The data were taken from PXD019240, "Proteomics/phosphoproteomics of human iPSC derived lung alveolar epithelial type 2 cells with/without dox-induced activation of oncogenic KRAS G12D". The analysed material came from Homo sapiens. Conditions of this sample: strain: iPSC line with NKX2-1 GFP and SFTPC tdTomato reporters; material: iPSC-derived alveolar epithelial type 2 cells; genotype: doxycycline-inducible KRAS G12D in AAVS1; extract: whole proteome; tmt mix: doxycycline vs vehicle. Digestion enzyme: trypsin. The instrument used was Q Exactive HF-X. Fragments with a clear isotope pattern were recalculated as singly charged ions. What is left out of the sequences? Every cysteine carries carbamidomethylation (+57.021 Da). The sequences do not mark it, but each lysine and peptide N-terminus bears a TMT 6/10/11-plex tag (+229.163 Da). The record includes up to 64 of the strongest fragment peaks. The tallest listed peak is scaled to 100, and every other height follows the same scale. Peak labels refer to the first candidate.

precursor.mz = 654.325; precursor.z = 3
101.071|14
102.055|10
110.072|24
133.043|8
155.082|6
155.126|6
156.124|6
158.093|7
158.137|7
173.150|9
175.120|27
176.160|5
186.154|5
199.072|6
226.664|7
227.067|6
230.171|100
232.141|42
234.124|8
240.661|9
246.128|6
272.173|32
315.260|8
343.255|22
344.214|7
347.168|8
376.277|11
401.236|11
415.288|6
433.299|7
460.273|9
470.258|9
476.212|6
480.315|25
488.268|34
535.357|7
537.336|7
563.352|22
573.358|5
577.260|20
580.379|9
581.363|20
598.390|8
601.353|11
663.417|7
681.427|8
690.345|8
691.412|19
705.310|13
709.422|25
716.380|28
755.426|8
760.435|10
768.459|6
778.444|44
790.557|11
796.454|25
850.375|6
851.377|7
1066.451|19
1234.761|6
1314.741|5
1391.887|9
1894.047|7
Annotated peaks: 175.120 = y1, 232.141 = y2, 347.168 = y3, 476.212 = y4, 577.260 = y5, 690.345 = y6, 850.375 = y7, 1066.451 = y9, 343.255 = b1, 480.315 = b2, 240.661 = b2++, 581.363 = b3, 709.422 = b4, 796.454 = b5, 158.093 = y1-NH3, 563.352 = b3-H2O, 691.412 = b4-H2O, 778.444 = b5-H2O, 315.260 = a1, 681.427 = a4, 768.459 = a5, 101.071 = imm. Q, 102.055 = imm. E, 110.072 = imm. H, 133.043 = imm. C(cam), 230.171 = cleaved tag
Peptide candidates:
1. LHTQSVSECITEDGR | 99%
Modified residues: only the fixed ones
Bonds covered: 13 of 14
From protein: PWWP domain-containing protein 2B (PWWP2B, Q6NUJ5)
Order not fixed by the main ion series: S7-E8